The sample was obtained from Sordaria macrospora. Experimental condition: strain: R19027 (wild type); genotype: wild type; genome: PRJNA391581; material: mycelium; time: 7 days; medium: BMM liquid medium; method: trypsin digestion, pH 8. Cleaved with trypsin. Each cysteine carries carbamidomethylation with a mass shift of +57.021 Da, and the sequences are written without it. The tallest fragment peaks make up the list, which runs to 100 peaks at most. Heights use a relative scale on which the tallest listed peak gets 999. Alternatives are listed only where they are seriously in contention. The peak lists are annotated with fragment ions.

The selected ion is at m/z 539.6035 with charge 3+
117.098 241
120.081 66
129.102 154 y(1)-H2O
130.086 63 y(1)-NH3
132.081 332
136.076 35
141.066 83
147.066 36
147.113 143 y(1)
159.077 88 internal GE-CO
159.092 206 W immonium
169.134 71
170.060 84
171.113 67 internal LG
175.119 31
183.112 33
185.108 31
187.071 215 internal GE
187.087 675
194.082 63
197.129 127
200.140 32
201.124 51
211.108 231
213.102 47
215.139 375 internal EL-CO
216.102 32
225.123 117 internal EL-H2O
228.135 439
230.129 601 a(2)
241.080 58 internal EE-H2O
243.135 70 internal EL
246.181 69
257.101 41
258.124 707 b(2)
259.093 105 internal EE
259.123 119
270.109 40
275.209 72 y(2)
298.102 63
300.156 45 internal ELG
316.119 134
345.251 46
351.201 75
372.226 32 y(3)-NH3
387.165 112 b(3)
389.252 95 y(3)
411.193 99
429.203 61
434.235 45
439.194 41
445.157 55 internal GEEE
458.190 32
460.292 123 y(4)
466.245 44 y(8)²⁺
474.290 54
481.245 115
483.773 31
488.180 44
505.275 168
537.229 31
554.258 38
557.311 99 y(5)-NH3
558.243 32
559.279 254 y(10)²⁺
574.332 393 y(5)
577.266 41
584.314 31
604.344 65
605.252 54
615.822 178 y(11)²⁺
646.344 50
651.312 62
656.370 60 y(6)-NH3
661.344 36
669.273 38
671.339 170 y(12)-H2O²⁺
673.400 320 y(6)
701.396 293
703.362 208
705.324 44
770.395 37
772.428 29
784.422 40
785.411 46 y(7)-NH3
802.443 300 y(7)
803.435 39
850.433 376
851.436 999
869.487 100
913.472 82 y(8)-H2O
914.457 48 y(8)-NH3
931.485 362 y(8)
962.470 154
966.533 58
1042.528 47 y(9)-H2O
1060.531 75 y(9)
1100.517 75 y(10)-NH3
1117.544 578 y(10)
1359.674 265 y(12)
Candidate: AWELGEEEVNANKK
Assignment confidence: 99%
Modified residues: none
Formula: C70H109N19O25
Precursor mass error: +2.8 ppm
Backbone bonds with an ion: 12 of 13
Measured neutral mass: 1615.789 Da
Likely co-fragmented peptide: EVNNPPPPAPVATGTR/3 at m/z 539.62, with y(1) = 175.119; y(4) = 434.235; y(5) = 505.275; b(5) = 554.258; y(6) = 604.344; b(6) = 651.312; y(7) = 701.396; y(8) = 772.428; y(9) = 869.487; y(10) = 966.533